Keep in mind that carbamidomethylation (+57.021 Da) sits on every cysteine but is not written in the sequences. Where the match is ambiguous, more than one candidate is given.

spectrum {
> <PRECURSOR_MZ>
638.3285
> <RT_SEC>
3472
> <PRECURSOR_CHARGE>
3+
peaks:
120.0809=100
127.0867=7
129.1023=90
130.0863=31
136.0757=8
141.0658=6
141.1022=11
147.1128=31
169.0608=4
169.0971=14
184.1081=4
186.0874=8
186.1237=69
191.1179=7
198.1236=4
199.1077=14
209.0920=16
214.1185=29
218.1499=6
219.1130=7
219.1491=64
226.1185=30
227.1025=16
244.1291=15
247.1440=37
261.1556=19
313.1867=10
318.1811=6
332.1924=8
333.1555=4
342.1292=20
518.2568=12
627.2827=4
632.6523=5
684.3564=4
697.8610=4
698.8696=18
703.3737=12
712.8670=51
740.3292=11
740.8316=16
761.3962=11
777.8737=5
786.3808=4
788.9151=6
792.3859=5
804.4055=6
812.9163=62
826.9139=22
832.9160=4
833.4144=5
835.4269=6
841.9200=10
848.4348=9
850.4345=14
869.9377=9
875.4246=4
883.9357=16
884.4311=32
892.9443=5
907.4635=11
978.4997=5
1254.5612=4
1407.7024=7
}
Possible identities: {"NVVYERVRTYSGPMNK": "90%"}
Elemental formula: C83H133N25O25S | Calculated mass: 1911.9625 Da | Precursor error: +0.6 ppm | Intensity explained: 45% | Protein: Protein POF1B (Pof1b, Q8K4L4) | Position in protein: 47-62 | Organism: Mus musculus
Interpreted peaks: 129.1023 [y1-H2O], 186.1237 [a2], 712.8670 [b12++], 884.4311 [b15++ 13C], 130.0863 [y1-NH3], 147.1128 [y1], 214.1185 [b2], 826.9139 [b14++], 261.1556 [y2], 883.9357 [b15++], 244.1291 [y2-NH3], 850.4345 [y14++], 518.2568 [y9-H2O++], 761.3962 [b6], 841.9200 [y14-NH3++], 313.1867 [b3], 136.0757 [imm(Y)], 1407.7024 [b12-NH3], 632.6523 [prec-NH3+++], 792.3859 [y13-NH3++], 875.4246 [b15-NH3++], 684.3564 [b11++]
Further peaks fit a co-eluting peptide: VFANPEDCAGFGKGENAK, 3+, precursor 637.63. Ions: 218.1499 [y2], 247.1440 [b2], 318.1811 [b3], 332.1924 [y3], 703.3737 [y7], 907.4635 [y9], 978.4997 [y10]

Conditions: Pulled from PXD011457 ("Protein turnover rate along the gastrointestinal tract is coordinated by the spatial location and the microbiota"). Organism of origin: Mus musculus. The sample: fraction: SAX fraction pH 11. The proteins had been digested by trypsin. Note that fragmentation was by HCD.